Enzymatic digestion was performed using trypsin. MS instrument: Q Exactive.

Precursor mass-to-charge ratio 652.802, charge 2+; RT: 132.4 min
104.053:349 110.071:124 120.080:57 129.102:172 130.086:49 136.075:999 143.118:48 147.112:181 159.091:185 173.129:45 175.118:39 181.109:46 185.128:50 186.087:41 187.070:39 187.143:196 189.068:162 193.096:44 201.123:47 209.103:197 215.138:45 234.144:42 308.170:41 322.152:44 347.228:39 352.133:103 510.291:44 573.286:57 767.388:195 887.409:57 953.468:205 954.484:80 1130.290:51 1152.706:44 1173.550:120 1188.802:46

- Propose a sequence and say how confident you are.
  MGYWDAAYTVK
Chance of being right: 99%

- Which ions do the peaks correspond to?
  136.08: imm(Y)
104.05: imm(M)
953.47: y8
767.39: y7
159.09: imm(W)
147.11: y1
129.10: y1-H2O
189.07: b2
1173.55: y10
352.13: b3
130.09: y1-NH3
201.12: internal TV
173.13: internal TV-CO
510.29: y4
187.07: internal DA
347.23: y3